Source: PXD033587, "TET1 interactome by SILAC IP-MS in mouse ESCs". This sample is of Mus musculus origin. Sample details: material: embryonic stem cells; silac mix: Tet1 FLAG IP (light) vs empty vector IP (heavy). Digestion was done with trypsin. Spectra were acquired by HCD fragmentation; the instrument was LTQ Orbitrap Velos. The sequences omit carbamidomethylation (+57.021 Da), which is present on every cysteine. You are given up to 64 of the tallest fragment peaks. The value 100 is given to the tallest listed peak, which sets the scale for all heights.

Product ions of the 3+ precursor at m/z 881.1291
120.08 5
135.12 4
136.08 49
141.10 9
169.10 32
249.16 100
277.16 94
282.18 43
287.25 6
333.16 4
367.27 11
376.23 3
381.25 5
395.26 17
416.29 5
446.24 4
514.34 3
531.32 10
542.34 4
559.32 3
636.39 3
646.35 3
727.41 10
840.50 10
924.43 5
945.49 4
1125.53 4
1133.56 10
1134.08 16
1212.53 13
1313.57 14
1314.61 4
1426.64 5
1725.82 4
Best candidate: IYVPALIFGQLLTSSNYDDDEK[+6.0201]K[+6.0201] (90%)
Molecular formula: C108[13C]12H185N27O39; Calculated mass: 2640.3726 Da; Mass error: -2.7 ppm; Intensity explained: 84%; Bonds covered: 10 of 22; Protein match: DNA topoisomerase 2-alpha (Top2a, Q01320); Taxon: Mus musculus; Order not fixed by the main ion series: I1-Y2, P4-L12, S15-N16, Y17-D18
Peak labels: y2+ 287.25, y3+ 416.29, y4+ 531.32, y5+ 646.35, y7+ 924.43, y9+ 1125.53, y10+ 1212.53, y11+ 1313.57, y20++ 1133.56, b2+ 277.16, b3+ 376.23, y1-H2O+ 135.12, a2+ 249.16, int PA-CO 141.10, int PA 169.10, int PAL 282.18, int FGQ 333.16, int PALI 395.26, int IFGQ 446.24, immonium F 120.08, immonium Y 136.08